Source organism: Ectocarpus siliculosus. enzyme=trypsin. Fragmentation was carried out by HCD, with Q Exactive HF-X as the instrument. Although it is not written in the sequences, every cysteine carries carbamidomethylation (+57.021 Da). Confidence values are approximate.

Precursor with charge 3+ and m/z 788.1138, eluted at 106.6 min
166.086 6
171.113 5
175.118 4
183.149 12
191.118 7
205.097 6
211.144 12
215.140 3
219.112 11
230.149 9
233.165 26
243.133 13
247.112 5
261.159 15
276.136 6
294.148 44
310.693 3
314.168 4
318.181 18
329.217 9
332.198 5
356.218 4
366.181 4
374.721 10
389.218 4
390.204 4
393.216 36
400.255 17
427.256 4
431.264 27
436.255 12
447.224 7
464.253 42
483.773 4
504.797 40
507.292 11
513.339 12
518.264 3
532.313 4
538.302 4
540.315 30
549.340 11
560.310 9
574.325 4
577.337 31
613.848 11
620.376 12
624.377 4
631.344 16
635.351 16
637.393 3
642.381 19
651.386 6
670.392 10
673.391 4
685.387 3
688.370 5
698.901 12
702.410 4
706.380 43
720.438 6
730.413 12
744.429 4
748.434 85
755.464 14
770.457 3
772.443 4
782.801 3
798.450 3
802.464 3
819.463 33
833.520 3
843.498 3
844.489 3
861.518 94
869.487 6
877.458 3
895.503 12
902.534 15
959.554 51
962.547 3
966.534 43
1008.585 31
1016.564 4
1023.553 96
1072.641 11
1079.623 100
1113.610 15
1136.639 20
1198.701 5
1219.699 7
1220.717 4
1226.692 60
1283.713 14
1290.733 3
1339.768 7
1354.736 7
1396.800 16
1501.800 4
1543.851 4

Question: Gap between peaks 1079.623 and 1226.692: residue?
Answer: Delta = 147.069; match: phenylalanine (F) (residue mass 147.068).

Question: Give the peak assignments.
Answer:
171.11 GL internal
183.15 a2
191.12 FA-CO internal
205.10 GF internal
211.14 b2
215.14 LE-CO internal
219.11 FA internal
230.15 y2-CH4SO
233.17 IF-CO internal
243.13 LE internal
247.11 VM(ox) internal
261.16 IF internal
276.14 y2-H2O
294.15 y2
314.17 ELA internal
318.18 FIG internal
329.22 y3-CH4SO
332.20 IFA internal
356.22 LEL internal
366.18 FAF internal
389.22 QIF internal
390.20 FLE internal
393.22 y3
400.26 y4-CH4SO
427.26 LELA internal
431.26 IGFL internal
436.26 b5
447.22 y4-NH3
464.25 y4
483.77 y8²⁺
507.29 PPAGLA internal
513.34 y5-CH4SO
538.30 PAGLAQ internal
549.34 b6
560.31 y5-NH3
577.34 y5
620.38 b7
642.38 y6-CH4SO
688.37 y6-H2O
706.38 y6
720.44 a8
748.43 b8
755.46 y7-CH4SO
819.46 y7
833.52 a9
844.49 b9-NH3
861.52 b9
902.53 y8-CH4SO
959.55 y9-CH4SO
966.53 y8
1008.59 b10
1023.55 y9
1072.64 y10-CH4SO
1079.62 b11
1136.64 y10
1198.70 a12
1219.70 y11-CH4SO
1226.69 b12
1283.71 y11
1339.77 b13
1354.74 y12
1396.80 b14
1501.80 y13

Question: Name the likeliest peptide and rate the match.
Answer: IPPAGLAQIFAFIGFLELAVM(ox)K
Assignment confidence: highly likely, 85%
Alternatives: PIPAGLAQIFAFIGFLELAVM(ox)K (less likely, 10%)
Two adjacent residues could be the other way round.

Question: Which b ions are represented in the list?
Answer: b2, b5, b6, b7, b8, b9, b10, b11, b12, b13 and b14.

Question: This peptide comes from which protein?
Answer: Light harvesting complex protein (LHCP48, D8LNK6), residues 123 to 144; it is shared, with other genes numbering 13.

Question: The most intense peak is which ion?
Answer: Ion b11 is the peak at m/z 1079.623: the first 11 residues (IPPAGLAQIFA), charge 1+.

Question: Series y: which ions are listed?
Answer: y2, y3, y4, y5, y6, y7, y8, y9, y10, y11, y12 and y13.